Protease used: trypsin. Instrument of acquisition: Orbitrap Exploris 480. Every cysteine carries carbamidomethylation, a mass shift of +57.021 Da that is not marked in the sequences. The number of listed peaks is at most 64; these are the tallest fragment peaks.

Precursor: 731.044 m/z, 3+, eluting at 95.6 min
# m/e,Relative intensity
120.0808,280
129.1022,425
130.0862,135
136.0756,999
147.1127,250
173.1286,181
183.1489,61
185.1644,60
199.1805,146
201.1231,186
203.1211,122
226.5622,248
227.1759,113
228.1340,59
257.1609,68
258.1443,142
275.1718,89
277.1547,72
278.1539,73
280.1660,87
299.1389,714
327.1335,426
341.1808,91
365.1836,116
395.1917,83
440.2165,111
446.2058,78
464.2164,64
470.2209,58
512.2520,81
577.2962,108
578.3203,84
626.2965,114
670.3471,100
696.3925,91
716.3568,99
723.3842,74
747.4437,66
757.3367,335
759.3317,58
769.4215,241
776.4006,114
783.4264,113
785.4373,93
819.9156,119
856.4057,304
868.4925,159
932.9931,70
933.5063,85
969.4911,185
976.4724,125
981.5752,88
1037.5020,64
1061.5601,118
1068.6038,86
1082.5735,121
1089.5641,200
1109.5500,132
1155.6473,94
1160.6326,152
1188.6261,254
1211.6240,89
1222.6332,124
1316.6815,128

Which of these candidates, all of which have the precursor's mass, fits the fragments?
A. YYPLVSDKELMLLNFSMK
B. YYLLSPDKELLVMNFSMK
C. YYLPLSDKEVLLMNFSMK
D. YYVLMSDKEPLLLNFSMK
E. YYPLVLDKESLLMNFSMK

Option: B; peptide: YYLLSPDKELLVMNFSMK.

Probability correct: 0.99
Assignments:
120.08 imm. F
129.10 y1-18
130.09 y1-17
136.08 imm. Y
147.11 y1
173.13 internal-LS-28
199.18 internal-LL-28
201.12 internal-LS
227.18 internal-LL
258.14 internal-KE
277.15 internal-YL
278.15 y2
299.14 a2
327.13 b2
341.18 internal-PDK
365.18 y3
440.22 b3
470.22 internal-PDKE
512.25 y4
626.30 y5
696.39 internal-PDKELL
757.34 y6
776.40 y13(2+)
783.43 b13(2+)
819.92 y14(2+)
856.41 y7
932.99 y16(2+)
969.49 y8
1082.57 y9
1109.55 b9
1211.62 y10
1222.63 b10